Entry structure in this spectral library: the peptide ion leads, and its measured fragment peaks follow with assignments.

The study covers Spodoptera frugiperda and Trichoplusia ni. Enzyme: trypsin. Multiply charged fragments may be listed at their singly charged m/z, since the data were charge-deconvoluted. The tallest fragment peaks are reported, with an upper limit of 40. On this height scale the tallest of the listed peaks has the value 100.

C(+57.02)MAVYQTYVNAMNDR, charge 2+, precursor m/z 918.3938
110.072  5%
120.081  5%
129.103  6%
133.043  9% a1
136.076  17% Y immonium
143.118  4%
147.113  5%
175.119  31% y1
183.149  5%
201.123  4%
211.144  6%
212.103  6%
216.080  26%
264.083  21% a2
292.078  45% b2
292.126  5%
363.115  100% b3
404.189  4% y3
434.189  6% a4
462.184  9% b4
535.227  4% y4
606.267  5% y5
703.282  3% y6-NH3
720.310  12% y6
759.327  5%
810.414  4%
819.377  12% y7
900.435  3%
982.436  17% y8
1066.450  4%
1069.538  6%
1083.488  28% y9
1194.522  9% y10-NH3
1211.547  23% y10
1356.603  4% y11-H2O
1374.611  48% y11
1378.749  11%
1473.679  11% y12
1544.715  10% y13
1712.803  4%
Confidence: 99%

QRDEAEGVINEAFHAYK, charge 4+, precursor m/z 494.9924
110.072  50% H immonium
120.081  19% F immonium
129.102  47% y1-H2O
141.066  13%
147.113  22% y1
159.113  14%
173.129  39%
175.119  24%
183.113  16%
185.165  33%
201.124  43%
282.182  45%
345.224  71%
356.175  17% int AFH
381.215  16% y3
460.252  73%
501.242  14% y4-NH3
512.209  18% b4-NH3
518.274  21% y4
529.237  63% b4
575.279  87%
583.245  15% b5-NH3
600.272  42% b5
661.331  28%
665.343  20% y5
688.362  100%
693.368  14%
694.371  20%
729.314  14% b6
736.379  27% y6
786.338  27% b7
787.438  58%
802.409  16%
831.431  29%
847.411  15% y7-H2O
865.418  22% y7
874.463  61%
962.439  15% y8-NH3
979.464  51% y8
1092.546  16% y9
Confidence: 99%